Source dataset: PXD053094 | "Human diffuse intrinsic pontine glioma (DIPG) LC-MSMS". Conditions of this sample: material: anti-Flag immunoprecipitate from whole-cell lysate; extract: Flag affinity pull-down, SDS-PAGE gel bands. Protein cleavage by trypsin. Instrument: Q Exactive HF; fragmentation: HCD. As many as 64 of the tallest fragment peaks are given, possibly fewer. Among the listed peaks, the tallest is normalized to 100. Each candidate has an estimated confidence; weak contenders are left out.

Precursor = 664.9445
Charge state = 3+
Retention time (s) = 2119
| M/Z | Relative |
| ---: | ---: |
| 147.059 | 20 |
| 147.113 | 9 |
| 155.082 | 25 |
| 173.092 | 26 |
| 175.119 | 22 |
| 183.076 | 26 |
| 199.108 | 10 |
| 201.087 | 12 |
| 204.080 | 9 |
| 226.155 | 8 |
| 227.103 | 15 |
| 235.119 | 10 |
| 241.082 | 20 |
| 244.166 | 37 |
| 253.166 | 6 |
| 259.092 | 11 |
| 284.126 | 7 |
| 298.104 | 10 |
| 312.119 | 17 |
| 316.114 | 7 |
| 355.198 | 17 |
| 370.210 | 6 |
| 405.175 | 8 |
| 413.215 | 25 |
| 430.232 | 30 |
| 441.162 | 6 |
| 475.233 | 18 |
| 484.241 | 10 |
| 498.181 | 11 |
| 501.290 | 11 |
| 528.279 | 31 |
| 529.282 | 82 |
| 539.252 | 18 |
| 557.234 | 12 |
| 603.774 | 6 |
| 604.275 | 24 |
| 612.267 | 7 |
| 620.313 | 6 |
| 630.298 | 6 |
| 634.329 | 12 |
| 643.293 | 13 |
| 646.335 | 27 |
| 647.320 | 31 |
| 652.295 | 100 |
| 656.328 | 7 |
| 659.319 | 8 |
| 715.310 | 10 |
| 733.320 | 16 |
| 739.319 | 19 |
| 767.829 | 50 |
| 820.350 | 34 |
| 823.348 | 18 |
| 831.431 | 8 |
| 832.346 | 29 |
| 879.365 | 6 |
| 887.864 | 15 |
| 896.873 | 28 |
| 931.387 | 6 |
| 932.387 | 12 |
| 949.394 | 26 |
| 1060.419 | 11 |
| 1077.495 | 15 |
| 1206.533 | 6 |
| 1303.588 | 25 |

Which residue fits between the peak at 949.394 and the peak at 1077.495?
The interval measures 128.101 and matches lysine (K), residue mass 128.095.

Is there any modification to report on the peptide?
Yes, it has propionamide on C6 and propionamide on C15.

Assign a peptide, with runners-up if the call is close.
EAEEGC[Propionamide]PEKESEEGC[Propionamide]PK
Confidence in the match: 99%
Other candidates: nothing close

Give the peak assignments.
y11²⁺ at 652.295; y13²⁺ at 767.829; y2 at 244.166; y7 at 820.350; y14²⁺ at 832.346; y15²⁺ at 896.873; y8 at 949.394; b2-H2O at 183.076; a2 at 173.092; y11 at 1303.588; y5 at 604.275; EE-H2O internal at 241.082; y12²⁺ at 739.319; y9²⁺ at 539.252; y4 at 475.233; y14-H2O²⁺ at 823.348; b3-H2O at 312.119; PEK internal at 355.198; y6 at 733.320; PE internal at 227.103; y9 at 1077.495; y15-H2O²⁺ at 887.864; y11-H2O²⁺ at 643.293; b2 at 201.087; y16²⁺ at 932.387; EE internal at 259.092; b5-H2O at 498.181; PEKE internal at 484.241; y6-H2O at 715.310; EEG-H2O internal at 298.104; PE-CO internal at 199.108; y1 at 147.113; y2-H2O at 226.155; EEG internal at 316.114; y10²⁺ at 603.774; y8-H2O at 931.387; b4-H2O at 441.162; y10 at 1206.533

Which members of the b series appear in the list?
b2.

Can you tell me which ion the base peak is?
That's y11²⁺ at m/z 652.295, in other words the last 11 residues (PEKESEEGCPK), charge 2+.

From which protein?
17S U2 SnRNP complex component HTATSF1 (HTATSF1, O43719), residues 457 to 473.